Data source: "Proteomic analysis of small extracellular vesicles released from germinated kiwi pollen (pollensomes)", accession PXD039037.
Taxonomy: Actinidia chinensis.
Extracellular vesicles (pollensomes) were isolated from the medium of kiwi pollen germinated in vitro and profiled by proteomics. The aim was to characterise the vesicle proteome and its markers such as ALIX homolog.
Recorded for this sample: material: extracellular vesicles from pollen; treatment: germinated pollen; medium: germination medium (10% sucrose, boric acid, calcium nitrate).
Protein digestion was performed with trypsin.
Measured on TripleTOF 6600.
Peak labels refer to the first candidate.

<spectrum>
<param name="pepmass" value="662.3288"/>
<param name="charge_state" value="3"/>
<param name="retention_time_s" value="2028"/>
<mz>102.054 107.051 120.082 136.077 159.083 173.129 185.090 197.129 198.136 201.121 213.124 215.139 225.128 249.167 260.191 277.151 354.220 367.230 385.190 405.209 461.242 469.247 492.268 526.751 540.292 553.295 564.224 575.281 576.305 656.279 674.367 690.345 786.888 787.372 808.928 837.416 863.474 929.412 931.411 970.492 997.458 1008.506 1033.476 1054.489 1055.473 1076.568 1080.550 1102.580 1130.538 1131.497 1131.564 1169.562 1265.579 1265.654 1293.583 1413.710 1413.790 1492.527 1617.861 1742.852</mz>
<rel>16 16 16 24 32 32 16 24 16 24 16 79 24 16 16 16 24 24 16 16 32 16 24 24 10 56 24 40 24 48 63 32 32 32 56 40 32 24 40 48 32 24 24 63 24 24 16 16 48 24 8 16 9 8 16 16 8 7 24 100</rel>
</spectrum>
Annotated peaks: 102.054 (a1), 136.077 (Imm-Y), 215.139 (a2), 461.242 (y4), 674.367 (y6), 786.888 (y14 2+), 837.416 (y7), 970.492 (b10-H2O), 997.458 (y8), 1054.489 (y9), 1130.538 (b11-H2O), 1293.583 (b12-H2O), 1742.852 (y16)
Best match: EIGLGPHNLGC[+57.0215]YVNGAWK (90%)
PTMs: carbamidomethylation on C11
Elemental formula: C89H133N25O25S
Precursor mass error: +1.0 ppm
Explained intensity: 36%
Backbone bonds with an ion: 7 of 17
Species: Actinidia chinensis
Precursor neutral mass: 1983.965 Da
Stretches of unproven order: E1-I2, G3-L4, G5-L9, V13-N14, G15-K18